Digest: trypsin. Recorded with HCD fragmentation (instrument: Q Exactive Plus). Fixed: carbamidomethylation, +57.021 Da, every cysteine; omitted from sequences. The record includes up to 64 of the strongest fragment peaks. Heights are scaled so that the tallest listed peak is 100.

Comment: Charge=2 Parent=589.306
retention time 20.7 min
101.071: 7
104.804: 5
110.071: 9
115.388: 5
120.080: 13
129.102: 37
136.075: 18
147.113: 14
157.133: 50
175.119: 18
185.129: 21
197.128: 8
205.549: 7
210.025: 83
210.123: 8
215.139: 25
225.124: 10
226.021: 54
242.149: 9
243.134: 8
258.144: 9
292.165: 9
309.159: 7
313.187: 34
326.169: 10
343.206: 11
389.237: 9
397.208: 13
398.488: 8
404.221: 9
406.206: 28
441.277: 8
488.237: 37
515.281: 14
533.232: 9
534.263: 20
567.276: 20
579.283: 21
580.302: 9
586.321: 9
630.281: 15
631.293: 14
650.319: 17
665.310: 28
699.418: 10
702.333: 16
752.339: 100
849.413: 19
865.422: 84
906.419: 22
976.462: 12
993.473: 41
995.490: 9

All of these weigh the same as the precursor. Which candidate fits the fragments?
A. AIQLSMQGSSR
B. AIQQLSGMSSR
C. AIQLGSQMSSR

Selected: A, AIQLSMQGSSR.

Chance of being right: 0.90
What each peak is: 175.119 y1, 406.206 y4, 534.263 y5, 665.310 y6, 752.339 y7, 865.422 y8, 993.473 y9, 185.129 b2, 313.187 b3, 976.462 y9-NH3, 488.237 y9-H2O 2+, 157.133 a2, 580.302 p-H2O 2+, 242.149 internal IQ, 101.071 Q immonium